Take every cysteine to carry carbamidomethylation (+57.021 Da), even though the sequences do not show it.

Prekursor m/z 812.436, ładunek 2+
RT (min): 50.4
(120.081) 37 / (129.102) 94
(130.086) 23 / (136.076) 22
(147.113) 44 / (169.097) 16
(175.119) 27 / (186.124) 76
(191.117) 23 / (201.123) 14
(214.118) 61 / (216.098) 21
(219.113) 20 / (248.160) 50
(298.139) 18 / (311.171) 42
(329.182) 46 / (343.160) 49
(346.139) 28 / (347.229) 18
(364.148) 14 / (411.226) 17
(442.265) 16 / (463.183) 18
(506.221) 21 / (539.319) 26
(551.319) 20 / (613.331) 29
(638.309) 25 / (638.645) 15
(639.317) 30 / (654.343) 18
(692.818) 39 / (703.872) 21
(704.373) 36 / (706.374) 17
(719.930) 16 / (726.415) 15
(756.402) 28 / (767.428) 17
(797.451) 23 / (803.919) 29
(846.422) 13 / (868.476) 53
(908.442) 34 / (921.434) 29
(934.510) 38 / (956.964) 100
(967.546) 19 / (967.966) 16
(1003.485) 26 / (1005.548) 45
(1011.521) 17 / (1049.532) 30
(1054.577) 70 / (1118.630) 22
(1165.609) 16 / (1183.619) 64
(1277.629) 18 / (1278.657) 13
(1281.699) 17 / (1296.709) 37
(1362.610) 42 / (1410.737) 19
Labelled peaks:
y1 147.113
y2 248.160
y3 347.229
y5 613.331
y6 726.415
y7 797.451
y8 934.510
y9 1005.548
y10 1118.630
y11 1281.699
y12 1410.737
b2 214.118
b3 343.160
b4 506.221
b9 1011.521
b11 1277.629
b11++ 639.317
y1-H2O 129.102
y1-NH3 130.086
a2 186.124
prec-NH3++ 803.919
Imm-Y 136.076
Ranking: {"NVEYLAHAIHEVTK": "probable"}
Formula: C73H114N20O22
Matched intensity: 39%

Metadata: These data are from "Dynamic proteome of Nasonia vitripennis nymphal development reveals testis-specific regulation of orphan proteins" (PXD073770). Biological source: Nasonia vitripennis. Cleaved with trypsin. Instrument | Q Exactive HF.